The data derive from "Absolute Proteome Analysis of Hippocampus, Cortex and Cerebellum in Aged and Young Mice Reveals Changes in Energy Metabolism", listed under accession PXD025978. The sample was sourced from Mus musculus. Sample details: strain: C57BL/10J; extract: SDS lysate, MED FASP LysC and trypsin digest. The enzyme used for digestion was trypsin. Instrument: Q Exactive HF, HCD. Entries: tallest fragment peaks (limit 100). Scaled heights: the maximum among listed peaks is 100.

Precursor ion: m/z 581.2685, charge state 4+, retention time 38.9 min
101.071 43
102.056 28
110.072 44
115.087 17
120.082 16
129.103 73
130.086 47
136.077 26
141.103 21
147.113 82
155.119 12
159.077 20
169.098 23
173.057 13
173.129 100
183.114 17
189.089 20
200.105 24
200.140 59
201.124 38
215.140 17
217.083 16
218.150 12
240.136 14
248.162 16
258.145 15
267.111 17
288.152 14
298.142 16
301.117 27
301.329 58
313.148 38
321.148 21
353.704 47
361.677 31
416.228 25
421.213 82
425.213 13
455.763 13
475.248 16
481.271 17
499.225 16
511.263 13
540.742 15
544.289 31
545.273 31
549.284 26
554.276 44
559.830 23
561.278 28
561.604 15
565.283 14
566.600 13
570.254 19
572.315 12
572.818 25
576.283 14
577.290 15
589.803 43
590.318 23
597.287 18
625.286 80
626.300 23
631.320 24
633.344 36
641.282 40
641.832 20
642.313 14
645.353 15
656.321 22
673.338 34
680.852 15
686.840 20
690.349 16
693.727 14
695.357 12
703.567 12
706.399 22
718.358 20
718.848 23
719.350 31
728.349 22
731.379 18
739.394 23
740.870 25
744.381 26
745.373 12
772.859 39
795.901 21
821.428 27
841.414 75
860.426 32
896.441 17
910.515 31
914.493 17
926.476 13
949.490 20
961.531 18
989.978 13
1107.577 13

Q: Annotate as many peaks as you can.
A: 147.113 = y1+ +K | 240.136 = y4++ +FGQ | 706.399 = y6+ +AR | 353.704 = y6++ | 821.428 = y7+ +D | 949.490 = y8+ +Q | 475.248 = y8++ | 554.276 = y10++ +SA | 589.803 = y11++ +A | 566.600 = y15+++ | 288.152 = b2+ +MR | 425.213 = b3+ +H | 625.286 = b5+ +EA | 313.148 = b5++ | 361.677 = b6++ +P | 499.225 = b8++ +M[Oxidation]Q | 129.103 = y1-H2O+ | 130.086 = y1-NH3+ | 258.145 = y2-NH3+ | 545.273 = y10-H2O++ | 298.142 = int. EAP | 101.071 = imm. Q | 102.056 = imm. E | 110.072 = imm. H | 120.082 = imm. F

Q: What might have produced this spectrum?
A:
1. MRHEAPM[Oxidation]QM[Oxidation]ASAQDARFGQK, probability 90%

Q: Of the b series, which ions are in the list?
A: b2, b3, b5, b6 and b8.